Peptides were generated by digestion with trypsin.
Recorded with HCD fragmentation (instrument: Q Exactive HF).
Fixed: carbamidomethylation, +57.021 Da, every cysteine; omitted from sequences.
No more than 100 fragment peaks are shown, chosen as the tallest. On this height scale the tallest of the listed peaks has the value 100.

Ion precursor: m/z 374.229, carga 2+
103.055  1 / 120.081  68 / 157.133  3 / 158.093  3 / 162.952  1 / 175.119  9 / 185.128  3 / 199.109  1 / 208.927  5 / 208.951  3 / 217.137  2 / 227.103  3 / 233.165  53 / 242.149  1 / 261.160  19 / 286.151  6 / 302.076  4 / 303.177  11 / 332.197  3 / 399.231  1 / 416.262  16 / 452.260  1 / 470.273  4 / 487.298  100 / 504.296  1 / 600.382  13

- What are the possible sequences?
  FLALGAR (confidence 99%)

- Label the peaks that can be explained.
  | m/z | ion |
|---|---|
| 175.119 | y1 |
| 303.177 | y3 |
| 416.262 | y4 |
| 487.298 | y5 |
| 600.382 | y6 |
| 261.160 | b2 |
| 332.197 | b3 |
| 158.093 | y1-NH3 |
| 286.151 | y3-NH3 |
| 399.231 | y4-NH3 |
| 470.273 | y5-NH3 |
| 233.165 | a2 |
| 157.133 | internal LA-CO |
| 185.128 | internal LA |
| 242.149 | internal ALG |
| 120.081 | immonium F |

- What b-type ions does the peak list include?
  b2 and b3.

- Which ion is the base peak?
  Ion: y5. m/z: 487.298. Corresponds to the last 5 residues (ALGAR), charge 1+.

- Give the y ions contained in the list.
  y1, y3, y4, y5 and y6.